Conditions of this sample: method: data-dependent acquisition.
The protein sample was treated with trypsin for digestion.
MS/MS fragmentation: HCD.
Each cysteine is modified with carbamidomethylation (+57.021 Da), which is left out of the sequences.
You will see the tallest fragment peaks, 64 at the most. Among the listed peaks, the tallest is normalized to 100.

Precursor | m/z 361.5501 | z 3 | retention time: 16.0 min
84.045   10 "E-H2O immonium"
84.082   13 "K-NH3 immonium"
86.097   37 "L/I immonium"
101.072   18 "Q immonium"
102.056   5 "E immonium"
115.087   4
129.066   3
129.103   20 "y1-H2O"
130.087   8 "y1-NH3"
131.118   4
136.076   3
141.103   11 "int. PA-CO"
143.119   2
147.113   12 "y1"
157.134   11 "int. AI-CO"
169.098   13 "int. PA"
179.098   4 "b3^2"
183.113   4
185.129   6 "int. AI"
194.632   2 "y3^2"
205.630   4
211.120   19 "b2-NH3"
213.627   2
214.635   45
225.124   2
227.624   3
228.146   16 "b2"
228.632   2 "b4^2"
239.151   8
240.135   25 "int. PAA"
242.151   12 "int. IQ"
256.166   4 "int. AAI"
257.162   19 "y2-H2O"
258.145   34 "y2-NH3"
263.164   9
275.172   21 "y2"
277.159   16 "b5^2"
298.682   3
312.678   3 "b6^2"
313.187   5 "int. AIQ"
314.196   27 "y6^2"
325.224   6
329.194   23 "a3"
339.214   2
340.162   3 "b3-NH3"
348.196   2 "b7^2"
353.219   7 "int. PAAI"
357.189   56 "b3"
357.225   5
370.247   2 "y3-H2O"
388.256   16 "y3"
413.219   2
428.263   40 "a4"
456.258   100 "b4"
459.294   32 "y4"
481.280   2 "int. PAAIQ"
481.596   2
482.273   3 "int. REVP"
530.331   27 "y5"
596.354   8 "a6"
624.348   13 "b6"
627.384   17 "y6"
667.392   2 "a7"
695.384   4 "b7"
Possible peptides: {"AREVPAAIQK": "secure, 99%"}
Mods: none
Chemical formula: C47H83N15O14
Calculated mass: 1081.6244 Da
Neutral mass: 1081.628 Da
Order not fixed by the main ion series: A1-R2